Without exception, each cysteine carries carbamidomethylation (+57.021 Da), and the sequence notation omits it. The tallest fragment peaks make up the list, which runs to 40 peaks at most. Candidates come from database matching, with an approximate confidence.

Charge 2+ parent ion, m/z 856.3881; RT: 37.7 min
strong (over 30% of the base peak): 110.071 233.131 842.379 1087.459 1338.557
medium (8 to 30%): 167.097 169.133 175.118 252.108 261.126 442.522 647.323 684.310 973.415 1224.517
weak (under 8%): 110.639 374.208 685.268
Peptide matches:
  M[Oxidation]IINHNMSAMYSQR: almost certain, 99%
Elemental formula: C70H114N22O22S3
Monoisotopic mass: 1710.7640 Da
Explained intensity: 85%
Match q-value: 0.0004
From protein: Flagellin (HMPREF9195_00385, A0AA87NND2)
Residues: 1-14
Precursor neutral mass: 1710.762 Da
Order not shown by the fragments: M1-I2, S8-A9, M10-Q13
Identified fragments:
110.071,immonium H
175.118,y1
233.131,a2
252.108,NH internal
261.126,b2
374.208,b3
684.310,y5
842.379,y7
973.415,y8
1087.459,y9
1224.517,y10
1338.557,y11

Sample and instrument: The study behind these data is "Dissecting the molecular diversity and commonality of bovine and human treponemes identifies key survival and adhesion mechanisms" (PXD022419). Sample conditions: material: cell pellet. Enzyme used for proteolysis: trypsin. What were the spectra measured on? Q Exactive.